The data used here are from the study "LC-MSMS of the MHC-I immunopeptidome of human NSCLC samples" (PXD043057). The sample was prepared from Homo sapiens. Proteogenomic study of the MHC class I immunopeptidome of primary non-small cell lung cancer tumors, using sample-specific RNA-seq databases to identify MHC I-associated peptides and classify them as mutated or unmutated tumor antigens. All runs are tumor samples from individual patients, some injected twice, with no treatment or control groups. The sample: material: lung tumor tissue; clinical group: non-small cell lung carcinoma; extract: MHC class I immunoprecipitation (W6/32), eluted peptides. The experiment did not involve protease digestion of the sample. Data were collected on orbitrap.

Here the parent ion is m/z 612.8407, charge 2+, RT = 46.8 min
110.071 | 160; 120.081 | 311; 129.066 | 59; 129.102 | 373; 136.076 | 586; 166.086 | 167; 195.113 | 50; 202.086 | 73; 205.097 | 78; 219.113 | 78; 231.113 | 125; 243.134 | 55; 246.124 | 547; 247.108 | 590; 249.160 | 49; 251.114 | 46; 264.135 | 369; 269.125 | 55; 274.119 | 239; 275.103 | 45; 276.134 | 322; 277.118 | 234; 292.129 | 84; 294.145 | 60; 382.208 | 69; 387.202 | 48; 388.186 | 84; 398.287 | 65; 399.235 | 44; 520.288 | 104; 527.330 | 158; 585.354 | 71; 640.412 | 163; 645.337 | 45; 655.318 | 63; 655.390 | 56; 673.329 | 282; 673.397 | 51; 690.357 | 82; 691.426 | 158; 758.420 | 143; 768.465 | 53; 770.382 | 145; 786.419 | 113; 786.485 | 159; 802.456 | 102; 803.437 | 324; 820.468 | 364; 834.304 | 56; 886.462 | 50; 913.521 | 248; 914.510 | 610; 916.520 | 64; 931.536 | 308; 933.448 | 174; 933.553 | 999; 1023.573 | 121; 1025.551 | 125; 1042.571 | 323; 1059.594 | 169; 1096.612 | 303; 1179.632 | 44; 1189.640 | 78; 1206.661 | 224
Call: QYLERLKQF
Certainty: 99%
PTMs: none
Calculated monoisotopic mass: 1223.6663 Da
Precursor mass error: +0.5 ppm
Explained intensity: 63%
Bond coverage: 8 of 8
Order not fixed by the main ion series: none
Peaks accounted for:
933.553	y7
914.510	b7-NH3
136.076	imm. Y
264.135	a2
820.468	y6
803.437	b6
1042.571	b8-NH3
276.134	y2-H2O
120.081	imm. F
931.536	b7
1096.612	y8
673.329	b5-NH3
913.521	b7-H2O
274.119	b2-H2O
277.118	y2-NH3
1059.594	b8
166.086	y1
527.330	internal ERLK
691.426	y5
786.419	b6-NH3
802.456	y6-H2O
292.129	b2
388.186	b3-NH3
690.357	b5
398.287	internal RLK
916.520	y7-NH3
294.145	y2
243.134	internal LE
387.202	b3-H2O
275.103	b2-NH3
399.235	internal LER